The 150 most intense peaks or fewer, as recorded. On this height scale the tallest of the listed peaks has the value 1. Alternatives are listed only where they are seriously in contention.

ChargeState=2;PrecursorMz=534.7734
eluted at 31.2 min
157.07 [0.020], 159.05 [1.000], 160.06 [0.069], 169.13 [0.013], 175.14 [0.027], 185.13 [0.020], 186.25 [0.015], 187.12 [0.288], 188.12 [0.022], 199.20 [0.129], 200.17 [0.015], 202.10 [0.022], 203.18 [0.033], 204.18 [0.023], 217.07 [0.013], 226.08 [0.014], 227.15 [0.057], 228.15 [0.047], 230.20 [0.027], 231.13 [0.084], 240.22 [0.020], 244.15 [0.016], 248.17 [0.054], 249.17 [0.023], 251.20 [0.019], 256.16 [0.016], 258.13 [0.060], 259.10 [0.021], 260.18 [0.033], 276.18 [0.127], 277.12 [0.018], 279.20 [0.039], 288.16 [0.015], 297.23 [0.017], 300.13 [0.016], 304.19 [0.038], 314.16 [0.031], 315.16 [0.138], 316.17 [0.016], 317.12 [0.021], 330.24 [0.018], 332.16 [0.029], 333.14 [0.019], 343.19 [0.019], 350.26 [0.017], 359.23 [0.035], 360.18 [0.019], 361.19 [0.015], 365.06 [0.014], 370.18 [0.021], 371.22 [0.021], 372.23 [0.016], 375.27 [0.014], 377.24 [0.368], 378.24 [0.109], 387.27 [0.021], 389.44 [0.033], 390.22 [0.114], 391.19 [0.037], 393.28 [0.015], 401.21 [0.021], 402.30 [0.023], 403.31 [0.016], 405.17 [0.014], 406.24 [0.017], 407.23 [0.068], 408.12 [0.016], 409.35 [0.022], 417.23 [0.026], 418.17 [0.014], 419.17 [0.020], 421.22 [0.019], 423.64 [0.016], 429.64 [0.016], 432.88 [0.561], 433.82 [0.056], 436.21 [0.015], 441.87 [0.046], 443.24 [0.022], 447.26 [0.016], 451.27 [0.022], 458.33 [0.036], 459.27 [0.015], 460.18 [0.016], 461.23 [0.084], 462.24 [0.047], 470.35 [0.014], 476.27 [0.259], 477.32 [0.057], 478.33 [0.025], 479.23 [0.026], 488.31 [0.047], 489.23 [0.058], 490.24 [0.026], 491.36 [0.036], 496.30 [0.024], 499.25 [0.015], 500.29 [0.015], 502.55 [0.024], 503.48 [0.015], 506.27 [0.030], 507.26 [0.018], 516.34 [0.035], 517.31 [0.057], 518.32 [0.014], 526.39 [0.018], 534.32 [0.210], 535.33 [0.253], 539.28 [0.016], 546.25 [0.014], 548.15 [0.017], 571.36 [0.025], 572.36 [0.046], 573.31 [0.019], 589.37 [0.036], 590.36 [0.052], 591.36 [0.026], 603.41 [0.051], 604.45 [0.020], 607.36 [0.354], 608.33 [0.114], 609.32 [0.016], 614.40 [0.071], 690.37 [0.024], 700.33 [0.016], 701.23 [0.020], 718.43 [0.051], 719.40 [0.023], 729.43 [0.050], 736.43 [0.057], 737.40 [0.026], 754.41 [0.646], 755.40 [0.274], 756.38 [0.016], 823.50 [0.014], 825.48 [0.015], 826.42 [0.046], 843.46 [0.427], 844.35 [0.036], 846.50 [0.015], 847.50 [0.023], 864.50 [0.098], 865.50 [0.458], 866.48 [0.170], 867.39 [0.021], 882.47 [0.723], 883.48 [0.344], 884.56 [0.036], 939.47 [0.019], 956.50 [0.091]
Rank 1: SVQFMVTEK - confident
Formula: C47H77N11O15S | Monoisotopic mass: 1067.5321 Da | Intensity explained: 54% | Bonds covered: 6 of 8 | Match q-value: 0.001 | Precursor neutral mass: 1067.532 Da
Peak labels:
a2	159.05
b2	187.12
y2-H2O	258.13
y2	276.18
b3	315.16
y3-H2O	359.23
y3	377.24
y3 isotope	378.24
y7-H2O++	432.88
y4-H2O	458.33
y4	476.27
y4 isotope	477.32
y5-H2O	589.37
y5-NH3	590.36
y5-NH3 isotope	591.36
y5	607.36
y5 isotope	608.33
y6-H2O	736.43
y6	754.41
y6 isotope	755.40
y7-H2O	864.50
y7	882.47
y7 isotope	883.48

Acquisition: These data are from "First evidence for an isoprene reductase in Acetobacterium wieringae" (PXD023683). The sample: organism: enrichment culture (Acetobacterium wieringae and Comamonas sp.); material: cells; medium: H2/bicarbonate minimal medium; treatment: isoprene; time: 10 days. The peptides result from digestion with trypsin. Tandem mass spectra were obtained on Orbitrap Fusion Lumos by means of HCD fragmentation. The fragment scans are low resolution (about ±0.5 m/z).